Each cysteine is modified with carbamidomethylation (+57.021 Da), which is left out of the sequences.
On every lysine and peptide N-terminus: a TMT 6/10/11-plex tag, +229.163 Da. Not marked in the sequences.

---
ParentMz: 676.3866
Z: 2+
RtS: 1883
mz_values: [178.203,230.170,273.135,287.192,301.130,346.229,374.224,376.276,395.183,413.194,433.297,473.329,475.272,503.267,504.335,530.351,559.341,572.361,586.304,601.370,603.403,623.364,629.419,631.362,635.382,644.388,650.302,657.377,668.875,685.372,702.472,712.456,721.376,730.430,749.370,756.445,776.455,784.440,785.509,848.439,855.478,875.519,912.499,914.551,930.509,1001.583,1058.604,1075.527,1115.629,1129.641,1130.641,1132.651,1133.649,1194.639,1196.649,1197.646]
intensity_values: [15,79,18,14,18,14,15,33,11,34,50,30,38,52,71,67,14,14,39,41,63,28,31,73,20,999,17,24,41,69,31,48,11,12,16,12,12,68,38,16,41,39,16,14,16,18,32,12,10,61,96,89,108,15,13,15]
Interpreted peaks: {"376.276": "y1 +K", "433.297": "y2 +G", "504.335": "y3 +A", "603.403": "y4 +V", "702.472": "y5 +V", "287.192": "b1 +G", "374.224": "b2 +S", "503.267": "b3 +E", "650.302": "b4 +M(ox)", "749.370": "b5 +V", "848.439": "b6 +V", "785.509": "y6-CH4SO", "914.551": "y7-CH4SO", "1001.583": "y8-CH4SO", "586.304": "b4-CH4SO", "685.372": "b5-CH4SO", "784.440": "b6-CH4SO", "855.478": "b7-CH4SO", "912.499": "b8-CH4SO", "346.229": "a2", "475.272": "a3", "721.376": "a5", "644.388": "prec-CH4SO++", "230.170": "cleaved tag"}
Top hit: GSEM(ox)VVAGK
Conf.: high, 90%
Modified residues: oxidation on M4; Molecular formula: C52[13C]8H104N12[15N]2O18S; Calculated mass: 1350.7583 Da; Mass error: +0.3 ppm; Intensity explained: 63%; Bond coverage: 8 of 8; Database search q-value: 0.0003; Protein: Inter alpha-trypsin inhibitor, heavy chain 4 (Itih4, A6X935); Order not fixed by the main ion series: none

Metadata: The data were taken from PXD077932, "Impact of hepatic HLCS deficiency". The sample derives from Mus musculus. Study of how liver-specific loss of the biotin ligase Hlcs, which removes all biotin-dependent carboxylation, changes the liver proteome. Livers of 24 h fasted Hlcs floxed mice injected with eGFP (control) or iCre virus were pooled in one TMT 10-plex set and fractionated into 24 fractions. Experimental condition: run type: fraction series; material: liver; genotype: Hlcs floxed; time: 24 h fasted; tmt mix: eGFP-injected control and iCre-injected Hlcs liver knockout; fraction: 15. Enzyme: trypsin. Spectra were acquired by HCD fragmentation; the instrument was Orbitrap Fusion Lumos.